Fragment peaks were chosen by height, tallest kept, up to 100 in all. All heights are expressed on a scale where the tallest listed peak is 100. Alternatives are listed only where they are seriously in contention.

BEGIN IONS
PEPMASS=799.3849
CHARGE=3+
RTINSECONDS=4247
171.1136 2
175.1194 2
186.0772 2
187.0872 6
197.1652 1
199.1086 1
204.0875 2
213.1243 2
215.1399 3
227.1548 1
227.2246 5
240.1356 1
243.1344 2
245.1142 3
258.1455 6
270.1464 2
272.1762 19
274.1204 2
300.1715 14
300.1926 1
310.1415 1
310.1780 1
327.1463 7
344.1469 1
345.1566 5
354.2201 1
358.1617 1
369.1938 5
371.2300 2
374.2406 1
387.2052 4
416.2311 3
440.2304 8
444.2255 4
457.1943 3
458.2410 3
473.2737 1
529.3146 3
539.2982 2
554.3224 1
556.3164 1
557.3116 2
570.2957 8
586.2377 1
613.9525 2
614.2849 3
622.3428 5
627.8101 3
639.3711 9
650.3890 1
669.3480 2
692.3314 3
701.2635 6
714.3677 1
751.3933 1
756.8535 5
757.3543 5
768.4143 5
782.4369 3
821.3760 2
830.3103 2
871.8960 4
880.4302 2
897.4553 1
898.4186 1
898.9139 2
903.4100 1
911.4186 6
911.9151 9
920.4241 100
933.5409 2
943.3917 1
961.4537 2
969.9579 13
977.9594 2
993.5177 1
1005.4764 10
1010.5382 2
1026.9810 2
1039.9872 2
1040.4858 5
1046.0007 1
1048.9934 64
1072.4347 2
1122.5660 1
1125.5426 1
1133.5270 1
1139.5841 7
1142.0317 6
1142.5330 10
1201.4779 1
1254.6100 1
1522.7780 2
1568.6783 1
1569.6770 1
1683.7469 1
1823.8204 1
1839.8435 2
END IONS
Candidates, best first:
- IWSAVPTEEEDEIEEPNRPR (secure)
Modified residues: none; Molecular formula: C103H158N28O38; Mass error: +1.5 ppm; Bond coverage: 17 of 19; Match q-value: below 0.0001; Protein: Ribosome biogenesis protein wdr12 (wdr12, Q6NX08); Location: 215-234; Species: Danio rerio; Neutral mass: 2395.133 Da
Peak identities:
175.12 → y1
272.18 → y2
639.37 → y5
768.41 → y6
897.46 → y7
1010.54 → y8
1139.58 → y9
570.30 → y9^2+
1254.61 → y10
627.81 → y10^2+
692.33 → y11^2+
756.85 → y12^2+
821.38 → y13^2+
871.90 → y14^2+
1839.84 → y15
920.42 → y15^2+
969.96 → y16^2+
1005.48 → y17^2+
1048.99 → y18^2+
1142.03 → y19^2+
300.17 → b2
387.21 → b3
458.24 → b4
557.31 → b5
1142.53 → b10
622.34 → y5-17
751.39 → y6-17
880.43 → y7-17
993.52 → y8-17
1122.57 → y9-17
911.42 → y15-18^2+
911.92 → y15-17^2+
961.45 → y16-17^2+
1039.99 → y18-18^2+
1040.49 → y18-17^2+
1133.53 → y19-17^2+
369.19 → b3-18
440.23 → b4-18
539.30 → b5-18
529.31 → a5
171.11 → internal-AV
199.11 → internal-PT
215.14 → internal-EI-28
240.14 → internal-SAV-18
243.13 → internal-EI
258.15 → internal-SAV
274.12 → internal-WS
327.15 → internal-WSA-18
345.16 → internal-WSA
358.16 → internal-DEI
444.23 → internal-WSAV
457.19 → internal-PTEE
586.24 → internal-PTEEE
701.26 → internal-PTEEED
757.35 → y12^2+ 13C

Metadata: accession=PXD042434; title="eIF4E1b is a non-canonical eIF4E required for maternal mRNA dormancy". Sample source (organism): Danio rerio. Proteins were subjected to digestion with trypsin. Peptides were fragmented with HCD.